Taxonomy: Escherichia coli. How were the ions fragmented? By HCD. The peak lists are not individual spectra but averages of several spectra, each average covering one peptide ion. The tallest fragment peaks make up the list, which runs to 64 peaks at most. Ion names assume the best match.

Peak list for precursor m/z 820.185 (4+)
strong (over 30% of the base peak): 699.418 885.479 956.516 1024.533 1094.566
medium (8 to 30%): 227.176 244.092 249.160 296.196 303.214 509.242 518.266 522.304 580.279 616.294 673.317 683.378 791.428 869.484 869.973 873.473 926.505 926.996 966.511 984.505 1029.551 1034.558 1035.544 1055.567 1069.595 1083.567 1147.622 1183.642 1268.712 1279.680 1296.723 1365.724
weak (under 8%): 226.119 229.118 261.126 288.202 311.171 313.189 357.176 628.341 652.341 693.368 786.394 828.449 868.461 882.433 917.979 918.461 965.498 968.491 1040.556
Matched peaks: y2 at 303.214 | y6 at 699.418 | y7 at 828.449 | y8 at 885.479 | y9 at 956.516 | y10 at 1069.595 | y11 at 1183.642 | y12 at 1296.723 | y15 2+ at 791.428 | y18 2+ at 926.505 | y21 2+ at 1083.567 | y22 2+ at 1147.622 | b5 at 628.341 | b8 at 869.484 | b9 at 984.505 | y8-NH3 at 868.461 | y12-NH3 at 1279.680 | y18-NH3 2+ at 917.979 | b3-H2O at 296.196 | b9-H2O at 966.511 | b10-H2O at 1094.566 | DQ internal at 244.092 | GLAD internal at 357.176 | y18 2+ iso1 at 926.996
First choice: VTLWQGLADQSNLNGVDAVINLAGEPIADKR (confidence 90%)
Mods: none
Calculated monoisotopic mass: 3276.7103 Da
Share of listed intensity explained: 59%
Backbone bonds with an ion: 14 of 30
Source protein: Epimerase family protein YfcH (yfcH, P77775)
Protein positions: 45-75
Taxon: Escherichia coli
Stretches of unproven order: V1-Q5, G6-A8, S11-L13, N14-V16, D17-V19, P26-D29, K30-R31